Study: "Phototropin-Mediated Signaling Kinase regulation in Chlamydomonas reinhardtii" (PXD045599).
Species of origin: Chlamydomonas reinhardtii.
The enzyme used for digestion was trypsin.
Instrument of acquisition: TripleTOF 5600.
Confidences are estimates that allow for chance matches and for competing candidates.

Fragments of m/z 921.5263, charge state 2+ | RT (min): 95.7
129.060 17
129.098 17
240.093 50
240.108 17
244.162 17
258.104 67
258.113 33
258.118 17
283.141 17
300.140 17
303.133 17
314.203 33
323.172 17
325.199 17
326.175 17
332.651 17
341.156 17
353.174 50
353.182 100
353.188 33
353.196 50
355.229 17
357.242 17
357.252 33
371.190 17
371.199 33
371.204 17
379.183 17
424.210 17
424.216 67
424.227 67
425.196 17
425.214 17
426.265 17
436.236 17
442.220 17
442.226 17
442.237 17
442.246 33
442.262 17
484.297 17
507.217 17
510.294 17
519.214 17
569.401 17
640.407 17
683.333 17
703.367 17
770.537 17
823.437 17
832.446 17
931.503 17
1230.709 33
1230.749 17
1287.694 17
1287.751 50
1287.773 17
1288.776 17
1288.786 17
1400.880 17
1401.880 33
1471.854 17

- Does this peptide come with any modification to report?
  Modifications to report: none.

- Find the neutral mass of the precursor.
  By the relation M = (m/z − 1.00728) × 2, M is 1841.038 Da.

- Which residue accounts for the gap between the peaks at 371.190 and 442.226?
  Measured gap 71.036 versus residue mass 71.037: a match to alanine (A).

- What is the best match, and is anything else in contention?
  EQLAIGEFANSLLVLPK - 99%

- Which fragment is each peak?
  244.162 is y2 +PK, 357.252 is y3 +L, 569.401 is y5 +LV, 1230.709 is y11, 1287.751 is y12 +G, 1471.854 is y14 +AI, 258.104 is b2 +EQ, 371.190 is b3 +L, 442.226 is b4 +A, 240.093 is b2-H2O, 353.182 is b3-H2O, 424.216 is b4-H2O, 425.196 is b4-NH3

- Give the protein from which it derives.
  T-complex protein 1 subunit alpha (CHLRE_10g439100v5, A8IIP9), residues 443 to 459.

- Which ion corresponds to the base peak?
  What appears at m/z 353.182 is b3-H2O, namely the first 3 residues (EQL), charge 1+ after loss of water.

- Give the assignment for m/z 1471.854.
  The peak at m/z 1471.854 belongs to y14, i.e. the last 14 residues (AIGEFANSLLVLPK), charge 1+.

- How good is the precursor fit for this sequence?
  With a calculated m/z of 921.5222, the error comes to +4.4 ppm.